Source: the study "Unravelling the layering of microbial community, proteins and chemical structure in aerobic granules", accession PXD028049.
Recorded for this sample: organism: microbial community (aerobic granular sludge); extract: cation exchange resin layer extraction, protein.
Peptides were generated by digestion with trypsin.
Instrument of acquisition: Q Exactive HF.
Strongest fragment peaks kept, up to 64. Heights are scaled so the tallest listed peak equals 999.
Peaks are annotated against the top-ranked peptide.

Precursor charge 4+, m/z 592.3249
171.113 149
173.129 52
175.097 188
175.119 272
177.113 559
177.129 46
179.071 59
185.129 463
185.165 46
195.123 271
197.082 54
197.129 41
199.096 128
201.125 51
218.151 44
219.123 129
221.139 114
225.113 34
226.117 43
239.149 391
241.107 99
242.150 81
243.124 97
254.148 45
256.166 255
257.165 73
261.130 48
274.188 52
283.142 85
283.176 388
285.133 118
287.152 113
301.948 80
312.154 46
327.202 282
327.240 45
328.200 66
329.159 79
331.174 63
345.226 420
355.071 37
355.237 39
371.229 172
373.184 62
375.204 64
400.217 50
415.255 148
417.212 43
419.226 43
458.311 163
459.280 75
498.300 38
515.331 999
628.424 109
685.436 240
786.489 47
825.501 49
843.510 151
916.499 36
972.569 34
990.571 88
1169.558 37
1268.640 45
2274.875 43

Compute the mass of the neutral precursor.
2365.270 Da [(m/z − 1.00728) × 4].

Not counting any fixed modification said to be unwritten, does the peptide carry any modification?
No modifications to list.

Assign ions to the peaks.
y1 = 175.119 | y2 = 274.188 | y3 = 345.226 | y4 = 458.311 | y5 = 515.331 | y6 = 628.424 | y7 = 685.436 | y8 = 786.489 | y9 = 843.510 | y10 = 990.571 | b2 = 185.129 | b3 = 256.166 | b4 = 355.237 | y2-NH3 = 257.165 | y3-NH3 = 328.200 | y5-NH3 = 498.300 | y9-H2O = 825.501 | y10-H2O = 972.569 | a4 = 327.240 | AV internal = 171.113 | VT-CO internal = 173.129 | VT internal = 201.125 | AAV internal = 242.150 | VGDK internal = 400.217

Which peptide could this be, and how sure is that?
LAAVGDKVTDKDYFGTGLGIAVR
Match confidence: 99%

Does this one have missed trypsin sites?
Yes: after K7 and K11 (2 in all).

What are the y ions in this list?
y1, y2, y3, y4, y5, y6, y7, y8, y9 and y10.